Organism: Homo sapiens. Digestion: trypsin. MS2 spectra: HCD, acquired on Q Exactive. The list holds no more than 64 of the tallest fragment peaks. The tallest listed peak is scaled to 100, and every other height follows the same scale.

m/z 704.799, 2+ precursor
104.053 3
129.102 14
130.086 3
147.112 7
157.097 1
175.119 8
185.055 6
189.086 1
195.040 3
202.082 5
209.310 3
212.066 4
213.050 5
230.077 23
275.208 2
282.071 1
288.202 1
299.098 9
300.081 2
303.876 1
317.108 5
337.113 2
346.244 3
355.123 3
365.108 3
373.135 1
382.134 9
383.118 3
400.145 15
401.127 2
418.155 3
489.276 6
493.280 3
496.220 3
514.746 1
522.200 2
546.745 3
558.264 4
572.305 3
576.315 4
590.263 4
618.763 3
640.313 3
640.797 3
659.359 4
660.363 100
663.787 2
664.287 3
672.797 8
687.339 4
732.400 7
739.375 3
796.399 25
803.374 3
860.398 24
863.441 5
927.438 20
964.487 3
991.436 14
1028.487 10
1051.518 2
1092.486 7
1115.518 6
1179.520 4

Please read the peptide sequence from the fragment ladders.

Neutral mass 1407.583 Da (precursor m/z 704.799, 2+).

We read the y series from the C-terminus, starting from water plus a proton (19.018):
y1 147.112: +128.094 = K
y2 275.208: +128.096 = K
y3 346.244: +71.036 = A
y4 493.280: +147.036 = M(+15.99)
y5 640.313: +147.033 = M(+15.99)
y6 803.374: +163.061 = Y
y7 860.398: +57.024 = G
y8 991.436: +131.038 = M
y9 1092.486: +101.050 = T
y10 1179.520: +87.034 = S
Remaining mass between the last y ion and MH+: 229.07 = a gap, perhaps D + N

b fragments, read from the N-terminus, starting with one proton (1.007):
b2 230.077: +229.070 = a gap, perhaps D + N
b3 317.108: +87.031 = S
b4 418.155: +101.047 = T

These steps get as far as <gap 229.070>STMGYM[Oxidation]M[Oxidation]AKK, leaving the gaps open.

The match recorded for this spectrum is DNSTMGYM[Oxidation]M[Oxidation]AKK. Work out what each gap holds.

- DN: calculated 229.070, observed 229.070
The whole peptide comes to 1407.583 Da, against 1407.583 measured.

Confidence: firm
Labelled peaks: 147.112 y1; 275.208 y2; 346.244 y3; 493.280 y4; 640.313 y5; 803.374 y6; 860.398 y7; 991.436 y8; 496.220 y8++; 1092.486 y9; 546.745 y9++; 1179.520 y10; 590.263 y10++; 230.077 b2; 317.108 b3; 418.155 b4; 129.102 y1-H2O; 130.086 y1-NH3; 576.315 y5-CH4SO; 739.375 y6-CH4SO; 796.399 y7-CH4SO; 927.438 y8-CH4SO; 1028.487 y9-CH4SO; 514.746 y9-CH4SO++; 1115.518 y10-CH4SO; 558.264 y10-CH4SO++; 212.066 b2-H2O; 213.050 b2-NH3; 299.098 b3-H2O; 300.081 b3-NH3; 400.145 b4-H2O; 401.127 b4-NH3; 202.082 a2; 672.797 prec-CH4SO++; 104.053 M immonium